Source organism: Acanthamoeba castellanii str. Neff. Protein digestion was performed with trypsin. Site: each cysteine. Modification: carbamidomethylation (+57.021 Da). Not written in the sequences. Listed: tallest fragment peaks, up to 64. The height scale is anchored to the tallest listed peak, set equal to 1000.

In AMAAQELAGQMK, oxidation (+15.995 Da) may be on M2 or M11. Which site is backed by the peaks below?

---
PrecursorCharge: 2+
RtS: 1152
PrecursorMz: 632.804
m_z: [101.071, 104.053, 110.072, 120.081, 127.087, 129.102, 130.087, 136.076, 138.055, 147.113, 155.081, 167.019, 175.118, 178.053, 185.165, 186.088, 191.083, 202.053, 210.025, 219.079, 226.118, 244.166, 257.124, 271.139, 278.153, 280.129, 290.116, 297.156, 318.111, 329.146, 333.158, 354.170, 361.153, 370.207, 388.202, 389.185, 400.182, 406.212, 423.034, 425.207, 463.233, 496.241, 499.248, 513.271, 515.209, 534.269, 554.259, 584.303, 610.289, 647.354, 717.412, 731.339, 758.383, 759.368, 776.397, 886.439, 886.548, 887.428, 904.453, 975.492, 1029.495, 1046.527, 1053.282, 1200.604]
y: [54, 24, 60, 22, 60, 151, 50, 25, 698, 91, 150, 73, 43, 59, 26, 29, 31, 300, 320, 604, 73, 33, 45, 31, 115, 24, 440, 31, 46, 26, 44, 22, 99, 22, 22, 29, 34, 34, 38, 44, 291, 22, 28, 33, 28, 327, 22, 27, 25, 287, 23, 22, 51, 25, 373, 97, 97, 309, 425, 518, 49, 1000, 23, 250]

The fragment evidence, b2 at 219.079, y9 at 975.492 and y10 at 1046.527, agrees with M2 but not with M11. Assigned site M2: AM(ox)AAQELAGQMK.

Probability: 0.99
Peak assignments: 101.071: imm(Q); 104.053: imm(M); 129.102: y1-H2O; 130.087: y1-NH3; 147.113: y1; 155.081: b2-CH4SO; 186.088: internal GQ; 191.083: a2; 219.079: b2; 226.118: b3-CH4SO; 257.124: internal AGQ; 271.139: internal AAQ; 278.153: y2; 290.116: b3; 297.156: b4-CH4SO; 329.146: internal AQE; 333.158: a4; 361.153: b4; 370.207: internal LAGQ; 388.202: y3-H2O; 389.185: y3-NH3; 400.182: internal AAQE; 406.212: y3; 463.233: y4; 534.269: y5; 554.259: b6-CH4SO; 647.354: y6; 731.339: b7; 758.383: y7-H2O; 759.368: y7-NH3; 776.397: y7; 886.439: y8-H2O; 887.428: y8-NH3; 904.453: y8; 975.492: y9; 1029.495: y10-NH3; 1046.527: y10